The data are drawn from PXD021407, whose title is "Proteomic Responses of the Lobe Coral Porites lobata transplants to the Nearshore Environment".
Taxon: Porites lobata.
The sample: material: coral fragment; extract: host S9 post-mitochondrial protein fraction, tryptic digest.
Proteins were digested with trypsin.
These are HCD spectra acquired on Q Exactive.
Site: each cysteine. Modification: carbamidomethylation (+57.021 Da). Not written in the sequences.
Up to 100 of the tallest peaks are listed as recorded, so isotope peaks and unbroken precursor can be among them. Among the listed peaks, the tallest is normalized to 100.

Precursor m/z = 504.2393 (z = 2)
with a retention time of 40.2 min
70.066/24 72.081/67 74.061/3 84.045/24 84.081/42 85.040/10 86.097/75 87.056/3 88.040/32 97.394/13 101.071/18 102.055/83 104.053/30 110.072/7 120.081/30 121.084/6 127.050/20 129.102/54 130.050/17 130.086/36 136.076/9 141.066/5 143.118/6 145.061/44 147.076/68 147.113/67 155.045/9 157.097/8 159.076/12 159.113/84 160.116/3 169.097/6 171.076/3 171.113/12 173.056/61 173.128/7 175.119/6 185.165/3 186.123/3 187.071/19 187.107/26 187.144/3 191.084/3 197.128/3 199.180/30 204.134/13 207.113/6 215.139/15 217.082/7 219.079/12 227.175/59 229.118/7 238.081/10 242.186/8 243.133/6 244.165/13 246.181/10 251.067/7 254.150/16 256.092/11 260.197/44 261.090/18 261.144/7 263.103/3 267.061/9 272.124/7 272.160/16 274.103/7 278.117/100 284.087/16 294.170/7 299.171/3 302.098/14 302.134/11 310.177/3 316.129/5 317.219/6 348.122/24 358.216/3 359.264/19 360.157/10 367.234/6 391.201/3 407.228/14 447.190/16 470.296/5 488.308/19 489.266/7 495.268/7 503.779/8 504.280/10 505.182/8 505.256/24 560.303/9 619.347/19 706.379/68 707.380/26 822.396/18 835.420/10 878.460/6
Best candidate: DGESMEVLK (high)
Modified residues: none
Monoisotopic mass: 1006.4641 Da
Precursor mass error: -0.1 ppm
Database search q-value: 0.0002
Source protein: VWFC domain-containing protein (PLOB_00028332, A0ABN8NTY3)
Position in protein: 323-331
Protein's organism: Porites lobata
Observed mass: 1006.464 Da
Residues whose order the peaks leave open: D1-G2
Interpreted peaks: immonium V (72.081) | immonium E-H2O (84.045) | immonium K-NH3 (84.081) | immonium L/I (86.097) | a1+ (88.040) | immonium E (102.055) | immonium M (104.053) | y1-H2O+ (129.102) | y1-NH3+ (130.086) | a2+ (145.061) | y1+ (147.113) | b2-H2O+ (155.045) | b2+ (173.056) | y2-H2O+ (242.186) | y2+ (260.197) | a3+ (274.103) | b3-H2O+ (284.087) | b3+ (302.098) | y5++ (310.177) | internal ESM (348.122) | y3+ (359.264) | internal MEV (360.157) | internal SMEV (447.190) | y4-H2O+ (470.296) | y4+ (488.308) | y5+ (619.347) | y6+ (706.379) | y6+ isotope (707.380) | y7+ (835.420)